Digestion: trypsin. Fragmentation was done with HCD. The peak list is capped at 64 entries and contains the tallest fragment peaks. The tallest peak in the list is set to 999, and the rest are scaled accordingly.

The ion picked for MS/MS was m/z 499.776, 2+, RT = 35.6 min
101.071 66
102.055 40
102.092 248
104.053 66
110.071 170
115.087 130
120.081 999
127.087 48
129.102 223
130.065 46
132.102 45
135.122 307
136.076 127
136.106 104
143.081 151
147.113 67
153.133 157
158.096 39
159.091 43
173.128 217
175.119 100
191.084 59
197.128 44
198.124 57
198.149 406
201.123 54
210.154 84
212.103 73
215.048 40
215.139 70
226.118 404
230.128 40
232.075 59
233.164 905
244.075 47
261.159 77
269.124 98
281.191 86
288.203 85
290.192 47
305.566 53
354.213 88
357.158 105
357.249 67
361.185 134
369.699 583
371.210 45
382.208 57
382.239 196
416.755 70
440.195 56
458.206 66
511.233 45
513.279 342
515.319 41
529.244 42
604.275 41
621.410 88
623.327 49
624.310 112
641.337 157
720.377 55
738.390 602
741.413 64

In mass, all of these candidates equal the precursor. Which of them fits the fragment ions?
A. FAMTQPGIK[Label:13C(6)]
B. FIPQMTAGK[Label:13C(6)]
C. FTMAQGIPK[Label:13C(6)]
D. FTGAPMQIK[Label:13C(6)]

Option B: FIPQMTAGK[Label:13C(6)].

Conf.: confident
Assigned peaks:
101.071: imm Q
104.053: imm M
120.081: imm F
135.122: y1-18
136.106: y1-17
153.133: y1
198.124: internal PQ-28
210.154: y2
226.118: internal PQ
233.164: a2
261.159: b2
281.191: y3
357.158: internal PQM
361.185: y7-17(2+)
369.699: y7(2+)
382.239: y4
458.206: internal PQMT
513.279: y5
529.244: internal PQMTA
623.327: y6-18
624.310: y6-17
641.337: y6
720.377: y7-18
738.390: y7